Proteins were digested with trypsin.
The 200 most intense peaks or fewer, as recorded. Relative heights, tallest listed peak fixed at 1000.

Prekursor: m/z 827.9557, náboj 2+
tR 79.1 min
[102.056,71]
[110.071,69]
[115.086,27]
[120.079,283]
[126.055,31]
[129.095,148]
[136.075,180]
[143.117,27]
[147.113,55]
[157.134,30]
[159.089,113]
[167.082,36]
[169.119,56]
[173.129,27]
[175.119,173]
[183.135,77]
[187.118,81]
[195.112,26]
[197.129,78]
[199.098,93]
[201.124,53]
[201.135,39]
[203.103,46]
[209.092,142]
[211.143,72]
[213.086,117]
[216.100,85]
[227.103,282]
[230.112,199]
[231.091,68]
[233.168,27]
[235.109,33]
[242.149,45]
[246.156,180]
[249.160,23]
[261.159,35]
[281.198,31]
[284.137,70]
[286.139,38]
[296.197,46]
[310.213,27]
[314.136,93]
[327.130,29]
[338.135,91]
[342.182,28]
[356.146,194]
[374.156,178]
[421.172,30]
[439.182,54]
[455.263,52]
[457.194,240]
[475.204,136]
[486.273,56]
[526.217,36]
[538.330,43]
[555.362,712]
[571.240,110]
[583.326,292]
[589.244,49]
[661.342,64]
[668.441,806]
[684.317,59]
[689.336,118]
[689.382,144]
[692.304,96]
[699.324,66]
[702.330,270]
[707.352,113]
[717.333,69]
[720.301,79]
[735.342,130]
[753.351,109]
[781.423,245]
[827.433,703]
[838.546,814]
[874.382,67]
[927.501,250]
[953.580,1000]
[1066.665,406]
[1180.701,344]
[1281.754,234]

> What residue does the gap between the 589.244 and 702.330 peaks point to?
The peaks are 113.086 apart, matching leucine or isoleucine (L/I) with residue mass 113.084.

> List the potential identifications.
(+42.01)-TTETNLDGILPLVAR [99%]

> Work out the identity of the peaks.
102.056 = imm E | 175.119 = y1 | 211.143 = int LP | 216.100 = int TN | 227.103 = b2-H2O | 246.156 = y2 | 286.139 = int LDG | 310.213 = int PLV | 356.146 = b3-H2O | 374.156 = b3 | 457.194 = b4-H2O | 475.204 = b4 | 538.330 = y5-NH3 | 555.362 = y5 | 571.240 = b5-H2O | 589.244 = b5 | 668.441 = y6 | 684.317 = b6-H2O | 702.330 = b6 | 838.546 = y8 | 874.382 = b8 | 953.580 = y9 | 1066.665 = y10 | 1180.701 = y11 | 1281.754 = y12

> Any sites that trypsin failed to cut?
No missed cleavages.

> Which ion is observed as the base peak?
It is y9 at m/z 953.580: the last 9 residues (DGILPLVAR), charge 1+.